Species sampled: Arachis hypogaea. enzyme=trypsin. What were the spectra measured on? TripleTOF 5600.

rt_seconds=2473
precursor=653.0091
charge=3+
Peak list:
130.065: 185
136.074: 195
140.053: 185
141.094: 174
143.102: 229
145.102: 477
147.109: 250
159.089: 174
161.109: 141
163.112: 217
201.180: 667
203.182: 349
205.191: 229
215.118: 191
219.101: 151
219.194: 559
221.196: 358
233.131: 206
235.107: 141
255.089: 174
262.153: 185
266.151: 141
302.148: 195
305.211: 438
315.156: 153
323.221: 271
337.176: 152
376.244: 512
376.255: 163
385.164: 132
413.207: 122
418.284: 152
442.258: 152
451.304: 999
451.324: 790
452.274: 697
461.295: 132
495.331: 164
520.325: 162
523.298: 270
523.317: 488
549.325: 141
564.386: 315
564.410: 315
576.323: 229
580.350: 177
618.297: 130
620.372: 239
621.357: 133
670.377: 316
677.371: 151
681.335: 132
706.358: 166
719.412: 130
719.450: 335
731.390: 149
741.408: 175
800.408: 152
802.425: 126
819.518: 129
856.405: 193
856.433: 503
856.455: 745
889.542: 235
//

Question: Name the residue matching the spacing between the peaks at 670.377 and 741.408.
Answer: The interval measures 71.031 and matches alanine (A), residue mass 71.037.

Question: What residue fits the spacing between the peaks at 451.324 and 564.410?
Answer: A residue mass of 113.084, that of leucine or isoleucine (L/I), matches the observed gap of 113.086.

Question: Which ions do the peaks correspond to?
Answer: 451.324: y1 +K(itraq8); 564.410: y2 +I; 442.258: y5^2 +TAM(ox); 376.255: b1 +(itraq8)-A; 523.317: b2 +F; 670.377: b3 +F; 741.408: b4 +A; 856.455: b5 +D; 819.518: y5-CH4SO; 495.331: a2; 305.211: cleaved tag

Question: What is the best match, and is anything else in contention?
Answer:
1. (itraq8)-AFFADFATAM(ox)IK(itraq8) (prob. 99%)

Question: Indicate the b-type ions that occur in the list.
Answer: b1, b2, b3, b4 and b5.

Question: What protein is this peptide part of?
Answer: Peroxidase (Ahy_B07g087267, A0A444YBL7), residues 289 to 300; the same sequence is also encoded elsewhere (other genes: 1).